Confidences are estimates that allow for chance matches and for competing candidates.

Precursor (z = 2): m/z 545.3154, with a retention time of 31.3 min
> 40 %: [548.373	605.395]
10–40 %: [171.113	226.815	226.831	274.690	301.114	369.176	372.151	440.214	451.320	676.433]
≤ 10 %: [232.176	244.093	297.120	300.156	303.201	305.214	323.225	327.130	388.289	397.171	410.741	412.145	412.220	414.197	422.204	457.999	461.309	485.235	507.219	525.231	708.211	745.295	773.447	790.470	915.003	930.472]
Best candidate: LGENAGPK[+304.2071] (high, 99%)
Elemental formula: C41[13C]7H81N11[15N]2O15
Mass error: +1.1 ppm
Bonds covered: 6 of 7
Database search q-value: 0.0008
Protein: Energy-dependent translational throttle protein EttA (ettA, Q6MNC7)
Protein's organism: Bdellovibrio bacteriovorus
Order taken from the database: L1-G2
Fragment matches:
171.113: b2
244.093: internal EN
300.156: b3
301.114: internal GEN
305.214: tag ion
372.151: internal GENA
397.171: b4-NH3
414.197: b4
451.320: y1
485.235: b5
525.231: b6-NH3
548.373: y2
605.395: y3
676.433: y4
773.447: y5-NH3
790.470: y5

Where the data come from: Digested with trypsin. Run on Orbitrap Fusion Lumos.